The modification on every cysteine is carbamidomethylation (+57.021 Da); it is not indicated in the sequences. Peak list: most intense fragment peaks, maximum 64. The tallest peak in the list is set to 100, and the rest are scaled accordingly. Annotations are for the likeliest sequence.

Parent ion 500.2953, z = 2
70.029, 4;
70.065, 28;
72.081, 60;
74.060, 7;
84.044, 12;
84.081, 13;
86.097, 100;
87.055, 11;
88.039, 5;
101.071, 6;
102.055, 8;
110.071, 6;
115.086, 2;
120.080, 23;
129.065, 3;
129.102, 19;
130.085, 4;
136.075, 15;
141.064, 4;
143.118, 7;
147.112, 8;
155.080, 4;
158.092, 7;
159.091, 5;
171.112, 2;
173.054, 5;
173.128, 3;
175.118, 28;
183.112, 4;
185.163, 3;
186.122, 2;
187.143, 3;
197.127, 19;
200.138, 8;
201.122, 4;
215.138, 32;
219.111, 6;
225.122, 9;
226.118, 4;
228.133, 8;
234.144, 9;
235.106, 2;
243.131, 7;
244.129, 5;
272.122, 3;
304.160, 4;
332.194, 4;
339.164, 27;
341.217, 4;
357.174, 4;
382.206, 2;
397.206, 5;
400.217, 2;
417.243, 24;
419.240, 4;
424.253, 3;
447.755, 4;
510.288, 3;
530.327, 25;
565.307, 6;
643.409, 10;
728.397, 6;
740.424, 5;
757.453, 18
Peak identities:
y1: 175.118
y2: 304.160
y3: 417.243
y4: 530.327
y5: 643.409
y6: 757.453
b2: 243.131
b3: 357.174
y1-NH3: 158.092
y3-NH3: 400.217
y6-NH3: 740.424
b2-H2O: 225.122
b3-H2O: 339.164
a1: 102.055
a2: 215.138
LN-CO internal: 200.138
LN internal: 228.133
LNL internal: 341.217
immonium E-H2O: 84.044
immonium L/I: 86.097
immonium N: 87.055
Proposed peptides: {"ELNLILER": 0.99}
Molecular formula: C44H78N12O14 | Calculated monoisotopic mass: 998.5760 Da | Precursor error: +0.0 ppm | Intensity explained: 51% | Bonds covered: 6 of 7 | Protein match: VTT domain-containing protein (PHATR_43839, B5Y4H9) | Position in protein: 353-360 | Organism: Phaeodactylum tricornutum

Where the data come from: Taxon: Phaeodactylum tricornutum. Conditions of this sample: material: cells. Digestion of the proteins employed trypsin. MS/MS acquired on Q Exactive Plus.